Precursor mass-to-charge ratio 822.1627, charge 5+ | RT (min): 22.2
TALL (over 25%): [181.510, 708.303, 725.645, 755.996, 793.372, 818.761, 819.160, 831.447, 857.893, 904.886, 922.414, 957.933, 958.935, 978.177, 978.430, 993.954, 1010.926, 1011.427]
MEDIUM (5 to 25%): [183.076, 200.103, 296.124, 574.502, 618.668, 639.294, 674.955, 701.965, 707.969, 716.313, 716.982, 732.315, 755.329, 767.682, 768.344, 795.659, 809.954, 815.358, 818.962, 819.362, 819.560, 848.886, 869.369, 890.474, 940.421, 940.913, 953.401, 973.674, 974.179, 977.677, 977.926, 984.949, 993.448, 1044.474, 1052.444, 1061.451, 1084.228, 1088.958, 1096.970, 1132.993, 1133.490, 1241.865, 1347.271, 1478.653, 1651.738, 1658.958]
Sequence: AQFGTDKTFNAC(cam)HGSDAPDTAAEEC(cam)NFWFGPGRYPGK, 90%
Calculated mass: 4105.7748 Da; Precursor error: +0.6 ppm; Matched intensity: 49%; Cleavages seen: 12 of 36; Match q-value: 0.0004; Protein's organism: Chlamydomonas reinhardtii; Measured neutral mass: 4105.777 Da; Order not shown by the fragments: A1-Q2, F3-H13, S15-D16, P18-D19, C25-F29, G30-K37
Assigned peaks: 183.08 (b2-NH3), 200.10 (b2), 707.97 (b20+++), 708.30 (b20+++ isotope), 755.33 (b22+++), 768.34 (b14++), 793.37 (y13++), 818.76 (precursor-NH3^5), 818.96 (precursor-NH3^5 isotope), 819.16 (precursor-NH3^5 2nd isotope), 819.36 (precursor-NH3^5 3rd isotope), 831.45 (y8), 848.89 (y14-H2O++), 857.89 (y14++), 869.37 (b16++), 904.89 (b17++), 922.41 (y15++), 957.93 (y16++), 993.45 (y17++), 993.95 (y17++ isotope), 1010.93 (b19++), 1011.43 (b19++ isotope), 1052.44 (b20-H2O++), 1061.45 (b20++), 1096.97 (b21++), 1478.65 (b13)

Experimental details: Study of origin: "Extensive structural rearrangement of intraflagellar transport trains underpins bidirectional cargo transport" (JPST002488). Source organism: Chlamydomonas reinhardtii. Sample conditions: strain: CC-4422 (dhc1b-3, mt+); genotype: dhc1b-3 temperature-sensitive dynein-2 heavy chain mutant; material: cilia; treatment: 34 °C for 10 hours, in situ DSSO cross-linking; medium: Tris-acetate-phosphate (TAP); extract: DSSO cross-linked peptides, size exclusion chromatography fraction; fraction: SEC A4. The proteins were cleaved with trypsin. The spectra were recorded on Orbitrap Eclipse.